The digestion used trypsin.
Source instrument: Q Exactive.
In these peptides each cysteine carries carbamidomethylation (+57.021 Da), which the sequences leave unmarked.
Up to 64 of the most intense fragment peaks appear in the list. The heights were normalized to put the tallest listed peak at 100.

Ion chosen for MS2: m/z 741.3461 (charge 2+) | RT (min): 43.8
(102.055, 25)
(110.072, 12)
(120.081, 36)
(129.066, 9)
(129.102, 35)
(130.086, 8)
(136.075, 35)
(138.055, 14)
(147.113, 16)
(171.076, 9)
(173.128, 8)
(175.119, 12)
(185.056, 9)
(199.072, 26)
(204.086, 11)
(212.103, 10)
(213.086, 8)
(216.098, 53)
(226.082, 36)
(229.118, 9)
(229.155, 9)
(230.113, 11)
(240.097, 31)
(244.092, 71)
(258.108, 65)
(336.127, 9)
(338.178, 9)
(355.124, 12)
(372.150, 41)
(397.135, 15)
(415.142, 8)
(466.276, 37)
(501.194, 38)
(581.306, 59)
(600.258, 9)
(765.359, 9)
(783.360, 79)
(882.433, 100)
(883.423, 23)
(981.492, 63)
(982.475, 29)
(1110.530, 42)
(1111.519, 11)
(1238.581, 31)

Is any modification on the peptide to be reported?
Negative.

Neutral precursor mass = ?
Result 1480.678 Da; calc: (m/z − 1.00728) × 2.

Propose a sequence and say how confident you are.
NEQEVVSDDRYK
Match probability: 0.99
Other contenders: none found

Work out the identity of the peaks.
  147.113 y1
  466.276 y3
  581.306 y4
  783.360 y6
  882.433 y7
  981.492 y8
  1110.530 y9
  1238.581 y10
  244.092 b2
  372.150 b3
  501.194 b4
  600.258 b5
  129.102 y1-18
  130.086 y1-17
  765.359 y6-18
  226.082 b2-18
  355.124 b3-17
  216.098 a2
  229.118 internal EV
  230.113 internal EQ-28
  240.097 internal EQ-18
  258.108 internal EQ
  102.055 Imm-E
  136.075 Imm-Y

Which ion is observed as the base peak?
m/z 882.433 is y7: the last 7 residues (VSDDRYK), charge 1+.

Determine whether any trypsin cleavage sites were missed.
Yes, 1: after R10.

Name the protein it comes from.
Myomesin 2a (myom2a, E7EYE1), residues 1357 to 1368.